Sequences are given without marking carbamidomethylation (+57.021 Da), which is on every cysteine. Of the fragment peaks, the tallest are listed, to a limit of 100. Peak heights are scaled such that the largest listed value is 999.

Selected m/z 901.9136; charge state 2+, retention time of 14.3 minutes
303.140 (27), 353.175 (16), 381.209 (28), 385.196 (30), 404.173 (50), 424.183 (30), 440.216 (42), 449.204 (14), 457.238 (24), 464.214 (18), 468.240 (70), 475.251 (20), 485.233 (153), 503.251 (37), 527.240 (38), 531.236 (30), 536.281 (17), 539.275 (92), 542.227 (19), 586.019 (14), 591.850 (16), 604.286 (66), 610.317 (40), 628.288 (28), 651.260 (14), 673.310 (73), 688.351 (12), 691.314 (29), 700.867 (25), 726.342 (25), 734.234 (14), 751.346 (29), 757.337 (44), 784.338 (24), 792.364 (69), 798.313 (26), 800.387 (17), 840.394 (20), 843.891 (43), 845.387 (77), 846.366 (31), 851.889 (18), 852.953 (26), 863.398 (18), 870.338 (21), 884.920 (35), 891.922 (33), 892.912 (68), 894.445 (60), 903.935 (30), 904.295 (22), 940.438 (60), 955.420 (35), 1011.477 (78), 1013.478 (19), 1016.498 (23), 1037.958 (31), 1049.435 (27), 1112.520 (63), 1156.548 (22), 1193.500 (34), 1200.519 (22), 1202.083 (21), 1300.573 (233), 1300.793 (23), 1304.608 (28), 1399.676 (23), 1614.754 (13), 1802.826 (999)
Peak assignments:
381.209: y_3
468.240: y_4
539.275: y_5
610.317: y_6
940.438: y_9
1011.477: y_10
1112.520: y_11
1300.573: y_13
1399.676: y_14
1614.754: y_16
404.173: b_4
503.251: b_5
604.286: b_6
691.314: b_7
792.364: b_8
863.398: b_9
1193.500: b_12
485.233: b_5-H2O
673.310: b_7-H2O
845.387: b_9-H2O
846.366: b_9-NH3
892.912: precursor-H2O++
1802.826: precursor
Peptide: TSNTVTSTANTDAASYAK (99%)
Calculated monoisotopic mass: 1801.8330 Da | Mass error: -11.3 ppm | Explained intensity: 67% | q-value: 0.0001 | Protein: AMP-activated protein kinase glycogen-binding domain-containing protein (PDIGIT_LOCUS15635, A0A9W4USU9) | Residues: 351-368 | Cleavage: one end was not made by the enzyme | Order not shown by the fragments: T1-S2, N3-T4, N10-D12, Y16-K18

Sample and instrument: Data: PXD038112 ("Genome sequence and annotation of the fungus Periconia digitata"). The sample material stems from Periconia digitata. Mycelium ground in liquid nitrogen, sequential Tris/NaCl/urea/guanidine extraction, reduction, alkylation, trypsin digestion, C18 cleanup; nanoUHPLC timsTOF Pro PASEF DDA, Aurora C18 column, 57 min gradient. Recorded for this sample: strain: Y3 (CNCM I-4278); material: mycelium. Peptides were generated by digestion with trypsin. The experiment used timsTOF Pro as its mass spectrometer.